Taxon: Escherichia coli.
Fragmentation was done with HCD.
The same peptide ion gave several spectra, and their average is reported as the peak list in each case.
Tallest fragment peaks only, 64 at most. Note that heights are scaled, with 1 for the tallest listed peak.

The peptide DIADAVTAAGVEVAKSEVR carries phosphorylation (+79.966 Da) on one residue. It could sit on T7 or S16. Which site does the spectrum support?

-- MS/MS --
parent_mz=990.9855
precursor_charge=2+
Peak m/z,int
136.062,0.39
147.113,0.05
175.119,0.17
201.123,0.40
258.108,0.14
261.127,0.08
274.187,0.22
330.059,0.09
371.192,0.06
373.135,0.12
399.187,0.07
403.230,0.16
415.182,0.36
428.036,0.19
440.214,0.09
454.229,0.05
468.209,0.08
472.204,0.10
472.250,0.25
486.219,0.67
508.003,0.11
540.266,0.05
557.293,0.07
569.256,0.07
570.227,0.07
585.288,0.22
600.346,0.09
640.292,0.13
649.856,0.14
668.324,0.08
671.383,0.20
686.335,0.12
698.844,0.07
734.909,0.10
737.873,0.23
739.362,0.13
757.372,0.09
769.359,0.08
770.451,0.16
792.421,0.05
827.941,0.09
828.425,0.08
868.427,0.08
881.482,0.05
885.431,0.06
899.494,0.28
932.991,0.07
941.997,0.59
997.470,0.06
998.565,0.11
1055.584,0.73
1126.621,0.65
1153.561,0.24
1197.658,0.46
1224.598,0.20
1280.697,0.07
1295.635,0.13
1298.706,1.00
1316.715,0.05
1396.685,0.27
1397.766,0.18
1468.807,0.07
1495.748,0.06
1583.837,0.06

Take y10 at 1153.561, y11 at 1224.598 and y12 at 1295.635: this evidence fits S16 and not T7. The modification is located at S16, i.e. DIADAVTAAGVEVAKS[Phospho]EVR.

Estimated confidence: 0.99
Matched peaks:
y13-H3PO4	1298.706
y10-H3PO4	1055.584
b5	486.219
y11-H3PO4	1126.621
p-H3PO4++	941.997
y12-H3PO4	1197.658
a2	201.123
b4	415.182
y8-H3PO4	899.494
y13	1396.685
y4-H3PO4	472.250
y10	1153.561
y2	274.187
b6	585.288
y11	1224.598
y6-H3PO4	671.383
y14-H3PO4	1397.766
y1	175.119
y3	403.230
y7-H3PO4	770.451
y13-H3PO4++	649.856
ADA internal	258.108
y12	1295.635
b8-H2O	739.362
b7	686.335
y9-H3PO4	998.565
y15-H3PO4++	734.909
y5-H3PO4	600.346
y17-H3PO4++	827.941
b8	757.372
y7	868.427
y6	769.359
b7-H2O	668.324
b5-H2O	468.209
a6	557.293
y15-H3PO4	1468.807
y4	570.227
y13++	698.844
y16-H3PO4	1583.837
y14	1495.748
y8	997.470
b10	885.431
IADA internal	371.192
y16-H3PO4++	792.421